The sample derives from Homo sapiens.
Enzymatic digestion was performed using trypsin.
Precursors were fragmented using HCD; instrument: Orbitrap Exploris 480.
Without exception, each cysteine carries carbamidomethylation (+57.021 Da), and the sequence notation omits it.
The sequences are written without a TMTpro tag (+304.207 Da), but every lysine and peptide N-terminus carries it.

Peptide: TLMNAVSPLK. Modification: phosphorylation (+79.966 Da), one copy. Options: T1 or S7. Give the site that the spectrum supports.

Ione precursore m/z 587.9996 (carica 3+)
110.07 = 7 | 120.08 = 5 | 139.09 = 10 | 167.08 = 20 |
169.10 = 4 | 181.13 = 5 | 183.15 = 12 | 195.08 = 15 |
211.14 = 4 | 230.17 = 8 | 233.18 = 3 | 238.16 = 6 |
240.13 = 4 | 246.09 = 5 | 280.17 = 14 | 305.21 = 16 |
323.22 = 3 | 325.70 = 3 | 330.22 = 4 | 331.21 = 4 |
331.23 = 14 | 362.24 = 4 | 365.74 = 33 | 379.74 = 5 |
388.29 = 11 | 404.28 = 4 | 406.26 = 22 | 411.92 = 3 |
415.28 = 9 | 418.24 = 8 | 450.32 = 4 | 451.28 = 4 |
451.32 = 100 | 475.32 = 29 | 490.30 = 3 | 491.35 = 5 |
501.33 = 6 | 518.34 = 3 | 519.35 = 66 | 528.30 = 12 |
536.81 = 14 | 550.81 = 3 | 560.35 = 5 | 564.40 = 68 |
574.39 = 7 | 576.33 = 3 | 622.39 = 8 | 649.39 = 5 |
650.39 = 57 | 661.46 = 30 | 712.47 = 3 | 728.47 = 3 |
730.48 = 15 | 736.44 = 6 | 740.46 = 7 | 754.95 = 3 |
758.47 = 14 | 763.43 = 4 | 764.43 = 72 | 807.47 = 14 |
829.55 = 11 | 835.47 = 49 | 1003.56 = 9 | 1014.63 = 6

S7 accounts for b2 at 519.35, b3 at 650.39 and b4 at 764.43, which T1 cannot do. Site assignment: S7 (TLMNAVS(+79.97)PLK).

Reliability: confident, 99%
Interpreted peaks:
int(PL-28): 183.15
int(PL): 211.14
int(MN): 246.09
intact tag: 305.21
y3(2+): 331.23
y4-98(2+): 365.74
b1: 406.26
y5-98(2+): 415.28
y1: 451.32
a2: 491.35
b2-18: 501.33
b2: 519.35
y2: 564.40
a3: 622.39
b3: 650.39
y3: 661.46
y4-98: 730.48
a4: 736.44
b4: 764.43
a5: 807.47
y5-98: 829.55
b5: 835.47
b7-98: 1003.56
y7-98: 1014.63